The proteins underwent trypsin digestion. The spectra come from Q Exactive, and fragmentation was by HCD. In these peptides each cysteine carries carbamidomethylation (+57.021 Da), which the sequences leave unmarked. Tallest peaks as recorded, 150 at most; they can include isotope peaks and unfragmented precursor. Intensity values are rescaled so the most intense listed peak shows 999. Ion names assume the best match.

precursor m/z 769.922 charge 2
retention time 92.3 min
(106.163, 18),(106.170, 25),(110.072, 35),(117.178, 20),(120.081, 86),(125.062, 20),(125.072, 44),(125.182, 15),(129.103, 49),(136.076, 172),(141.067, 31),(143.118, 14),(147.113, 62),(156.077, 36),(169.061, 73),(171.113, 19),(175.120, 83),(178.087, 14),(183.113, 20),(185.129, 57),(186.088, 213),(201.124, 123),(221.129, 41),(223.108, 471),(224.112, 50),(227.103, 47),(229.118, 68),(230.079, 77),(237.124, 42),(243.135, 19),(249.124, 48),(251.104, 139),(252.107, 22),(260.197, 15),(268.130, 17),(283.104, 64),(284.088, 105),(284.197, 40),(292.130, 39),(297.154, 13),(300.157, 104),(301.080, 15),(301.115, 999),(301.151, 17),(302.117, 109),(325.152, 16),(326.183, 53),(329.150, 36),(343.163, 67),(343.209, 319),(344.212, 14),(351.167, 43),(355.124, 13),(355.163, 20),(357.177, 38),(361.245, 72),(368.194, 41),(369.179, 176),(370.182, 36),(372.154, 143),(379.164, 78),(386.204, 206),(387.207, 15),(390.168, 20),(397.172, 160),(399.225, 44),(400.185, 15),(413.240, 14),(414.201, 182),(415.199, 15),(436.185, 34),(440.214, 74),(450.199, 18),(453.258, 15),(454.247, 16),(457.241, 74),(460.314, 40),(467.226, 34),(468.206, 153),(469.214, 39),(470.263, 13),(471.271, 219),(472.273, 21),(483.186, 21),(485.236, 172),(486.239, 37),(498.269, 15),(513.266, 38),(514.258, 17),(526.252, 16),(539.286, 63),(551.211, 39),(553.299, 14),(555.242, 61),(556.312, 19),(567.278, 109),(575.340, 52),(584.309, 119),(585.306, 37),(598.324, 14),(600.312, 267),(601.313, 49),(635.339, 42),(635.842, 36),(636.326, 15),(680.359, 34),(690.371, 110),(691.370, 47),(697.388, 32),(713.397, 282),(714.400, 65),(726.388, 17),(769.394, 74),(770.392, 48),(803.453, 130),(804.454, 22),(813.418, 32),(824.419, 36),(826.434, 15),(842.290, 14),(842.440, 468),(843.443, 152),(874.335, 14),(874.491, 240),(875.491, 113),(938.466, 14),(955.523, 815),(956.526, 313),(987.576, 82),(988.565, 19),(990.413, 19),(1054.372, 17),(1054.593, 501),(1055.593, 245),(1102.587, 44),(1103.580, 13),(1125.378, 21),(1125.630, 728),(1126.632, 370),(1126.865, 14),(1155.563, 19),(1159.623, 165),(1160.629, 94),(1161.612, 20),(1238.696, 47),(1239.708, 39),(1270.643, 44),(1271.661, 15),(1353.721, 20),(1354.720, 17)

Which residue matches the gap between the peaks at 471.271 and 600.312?
That is a gap of 129.041, so it matches glutamate (E) (residue mass 129.043).

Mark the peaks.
{"301.115": "b3", "955.523": "y8", "1125.630": "y10", "1054.593": "y9", "842.440": "y7", "1126.632": "y10 isotope", "343.209": "y3", "956.526": "y8 isotope", "713.397": "y6", "600.312": "y5", "1055.593": "y9 isotope", "471.271": "y4", "186.088": "b2", "386.204": "a4", "414.201": "b4", "485.236": "b5", "397.172": "b4-17", "468.206": "b5-17", "843.443": "y7 isotope", "201.124": "internal DI-28", "584.309": "b6", "302.117": "b3 isotope", "567.278": "b6-17", "284.088": "b3-17", "300.157": "internal DIA", "175.120": "y1", "230.079": "internal ND", "457.241": "a5", "169.061": "b2-17", "229.118": "internal DI", "343.163": "internal NDI", "714.400": "y6 isotope", "283.104": "b3-18", "185.129": "internal IA", "326.183": "y3-17", "601.313": "y5 isotope", "399.225": "internal DIAV", "284.197": "internal IAV", "469.214": "b5-17 isotope", "486.239": "b5 isotope", "467.226": "b5-18", "680.359": "b7-17", "697.388": "b7", "472.273": "y4 isotope", "355.163": "internal EQP", "556.312": "a6", "243.135": "internal IE", "171.113": "internal AV", "454.247": "y4-17", "826.434": "b8", "387.207": "a4 isotope", "453.258": "y4-18", "143.118": "internal AV-28", "413.240": "internal AVIE", "344.212": "y3 isotope"}

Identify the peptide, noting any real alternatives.
ANDIAVIELEQPAR
Probability correct: 98%

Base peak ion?
m/z 301.115: b3, the first 3 residues (AND), charge 1+.

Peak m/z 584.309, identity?
Ion: b6. m/z: 584.309. Corresponds to the first 6 residues (ANDIAV), charge 1+.

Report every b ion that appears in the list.
b2, b3, b4, b5, b6, b7 and b8.